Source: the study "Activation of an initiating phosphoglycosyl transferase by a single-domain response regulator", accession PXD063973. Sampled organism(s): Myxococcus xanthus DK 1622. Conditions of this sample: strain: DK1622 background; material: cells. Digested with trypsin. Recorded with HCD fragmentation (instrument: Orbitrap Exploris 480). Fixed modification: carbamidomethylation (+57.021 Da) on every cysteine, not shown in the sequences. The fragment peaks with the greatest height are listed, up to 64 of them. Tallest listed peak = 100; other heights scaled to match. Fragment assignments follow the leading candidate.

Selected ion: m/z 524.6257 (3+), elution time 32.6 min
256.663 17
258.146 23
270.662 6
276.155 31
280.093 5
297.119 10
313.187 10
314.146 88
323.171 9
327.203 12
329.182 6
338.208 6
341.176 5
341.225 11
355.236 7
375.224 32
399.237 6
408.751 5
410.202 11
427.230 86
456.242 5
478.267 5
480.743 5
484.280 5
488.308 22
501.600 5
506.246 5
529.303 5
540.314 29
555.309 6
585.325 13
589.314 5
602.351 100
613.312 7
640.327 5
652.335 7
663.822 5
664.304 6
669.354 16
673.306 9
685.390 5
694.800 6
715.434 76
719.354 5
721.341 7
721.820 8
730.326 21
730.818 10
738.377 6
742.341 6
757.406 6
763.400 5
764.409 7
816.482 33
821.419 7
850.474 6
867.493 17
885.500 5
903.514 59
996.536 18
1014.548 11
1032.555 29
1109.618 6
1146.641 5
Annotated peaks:
y2-H2O	258.15
y2	276.16
b3-NH3	297.12
int AQL	313.19
b3	314.15
int NLV	327.20
int TLN	329.18
int QLI	355.24
y3	375.22
a4	399.24
b4-NH3	410.20
b4	427.23
int NLVE	456.24
int QLIE	484.28
y4	488.31
b5	540.31
y5-NH3	585.33
y5	602.35
b6-NH3	652.34
b6	669.35
y6	715.43
b7-H2O	738.38
y7	816.48
y8-H2O	885.50
y8	903.51
y9-H2O	1014.55
y9	1032.56
Interpretation: NAQLIESTLNLVEK
ID confidence: very high
Alternatives: -
Molecular formula: C68H118N18O24
Precursor mass error: -0.9 ppm
Share of listed intensity explained: 73%
Cleavages seen: 10 of 13
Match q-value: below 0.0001
Measured neutral mass: 1570.855 Da
Order not fixed by the main ion series: N1-Q3, E13-K14